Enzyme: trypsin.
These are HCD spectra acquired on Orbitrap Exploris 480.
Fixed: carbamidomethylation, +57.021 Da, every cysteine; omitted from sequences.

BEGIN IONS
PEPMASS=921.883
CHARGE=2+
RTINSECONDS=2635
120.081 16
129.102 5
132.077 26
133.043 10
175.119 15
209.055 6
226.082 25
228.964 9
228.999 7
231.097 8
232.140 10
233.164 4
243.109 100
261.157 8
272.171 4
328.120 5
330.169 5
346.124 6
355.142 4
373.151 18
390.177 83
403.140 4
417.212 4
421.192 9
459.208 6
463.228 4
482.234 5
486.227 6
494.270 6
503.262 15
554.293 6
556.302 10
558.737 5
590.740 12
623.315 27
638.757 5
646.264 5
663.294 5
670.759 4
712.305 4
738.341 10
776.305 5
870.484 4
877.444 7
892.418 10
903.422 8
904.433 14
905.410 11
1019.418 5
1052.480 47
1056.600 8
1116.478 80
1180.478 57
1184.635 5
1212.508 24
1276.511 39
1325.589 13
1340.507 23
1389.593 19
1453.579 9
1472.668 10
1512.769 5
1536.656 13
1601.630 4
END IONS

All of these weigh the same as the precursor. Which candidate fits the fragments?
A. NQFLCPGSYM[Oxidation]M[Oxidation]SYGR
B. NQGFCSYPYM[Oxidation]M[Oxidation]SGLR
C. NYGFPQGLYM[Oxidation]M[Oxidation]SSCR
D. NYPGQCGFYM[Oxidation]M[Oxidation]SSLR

Answer: A
b and y ion matches: 13 for A, 2 for B, 1 for C and 1 for D.

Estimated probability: 99%
Ions assigned: 175.119 = y1, 232.140 = y2, 482.234 = y4, 776.305 = y6, 1180.478 = y10, 590.740 = y10++, 1340.507 = y11, 670.759 = y11++, 1453.579 = y12, 243.109 = b2, 390.177 = b3, 503.262 = b4, 663.294 = b5, 712.305 = y6-CH4SO, 1019.418 = y9-CH4SO, 1116.478 = y10-CH4SO, 1276.511 = y11-CH4SO, 638.757 = y11-CH4SO++, 1389.593 = y12-CH4SO, 1536.656 = y13-CH4SO, 226.082 = b2-NH3, 373.151 = b3-NH3, 486.227 = b4-NH3, 646.264 = b5-NH3, 233.164 = internal FL-CO, 261.157 = internal FL, 421.192 = internal FLC, 120.081 = immonium F, 133.043 = immonium C(cam)